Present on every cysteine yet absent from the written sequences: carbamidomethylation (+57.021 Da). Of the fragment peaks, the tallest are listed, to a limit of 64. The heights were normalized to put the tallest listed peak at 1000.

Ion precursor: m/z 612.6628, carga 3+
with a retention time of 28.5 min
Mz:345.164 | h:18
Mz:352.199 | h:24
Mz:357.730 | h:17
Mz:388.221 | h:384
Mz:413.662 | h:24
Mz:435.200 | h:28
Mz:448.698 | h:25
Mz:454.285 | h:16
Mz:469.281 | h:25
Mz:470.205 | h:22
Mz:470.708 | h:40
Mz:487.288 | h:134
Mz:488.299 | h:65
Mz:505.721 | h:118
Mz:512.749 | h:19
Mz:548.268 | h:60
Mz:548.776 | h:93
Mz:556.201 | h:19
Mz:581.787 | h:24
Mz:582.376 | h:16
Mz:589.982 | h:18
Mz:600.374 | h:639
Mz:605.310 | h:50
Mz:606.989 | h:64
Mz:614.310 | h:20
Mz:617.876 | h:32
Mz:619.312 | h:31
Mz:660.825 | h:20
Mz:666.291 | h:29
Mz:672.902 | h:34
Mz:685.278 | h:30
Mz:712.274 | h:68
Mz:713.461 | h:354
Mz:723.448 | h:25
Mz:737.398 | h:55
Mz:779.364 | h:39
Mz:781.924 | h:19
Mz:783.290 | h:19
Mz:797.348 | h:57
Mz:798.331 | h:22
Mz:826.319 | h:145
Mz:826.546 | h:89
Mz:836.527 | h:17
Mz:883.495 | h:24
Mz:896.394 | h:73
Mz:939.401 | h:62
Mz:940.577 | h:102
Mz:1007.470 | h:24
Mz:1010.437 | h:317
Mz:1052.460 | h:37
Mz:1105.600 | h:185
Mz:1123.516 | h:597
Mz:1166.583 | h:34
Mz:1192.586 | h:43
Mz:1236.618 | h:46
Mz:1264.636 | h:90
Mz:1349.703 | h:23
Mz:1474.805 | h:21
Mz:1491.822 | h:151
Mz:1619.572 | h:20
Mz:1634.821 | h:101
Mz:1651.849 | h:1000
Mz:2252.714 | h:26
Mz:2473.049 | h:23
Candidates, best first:
1) ALCEEHGVNLILVPSGK (99%)
Modifications: only the fixed ones | Share of listed intensity explained: 72% | Cleavages seen: 8 of 16 | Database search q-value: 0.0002 | Species: Phytophthora nicotianae | Measured neutral mass: 1834.967 Da | Residues the ladder does not order: A1-L2, E4-V8, P14-K17
Fragment annotation: y15 (1651.849), y6 (600.374), b10 (1123.516), y4 (388.221), y7 (713.461), b9 (1010.437), y14 (1491.822), y5 (487.288), b9++ (505.721), y9 (940.577), y15-NH3 (1634.821), y8 (826.546), b8 (896.394), parent-NH3+++ (606.989), y14-H2O++ (737.398), b11 (1236.618), y5-H2O (469.281), b8++ (448.698), b12 (1349.703), y14-NH3 (1474.805), b3 (345.164)

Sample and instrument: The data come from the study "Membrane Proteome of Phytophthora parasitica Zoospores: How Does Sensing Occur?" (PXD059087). Source species: Phytophthora nicotianae. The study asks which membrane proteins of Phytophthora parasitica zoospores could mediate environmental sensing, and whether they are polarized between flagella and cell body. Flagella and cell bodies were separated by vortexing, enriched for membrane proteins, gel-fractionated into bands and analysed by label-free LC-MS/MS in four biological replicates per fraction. Conditions of this sample: material: zoospore flagella membrane fraction; time: zoospore stage; medium: V8 liquid medium, then 2% water agar for 7 days, zoospores released in water; extract: membrane-enriched (Mem-PER), SDS-PAGE gel band in-gel tryptic digest. Peptides were produced with trypsin as the protease. Tandem mass spectra were obtained on timsTOF Pro.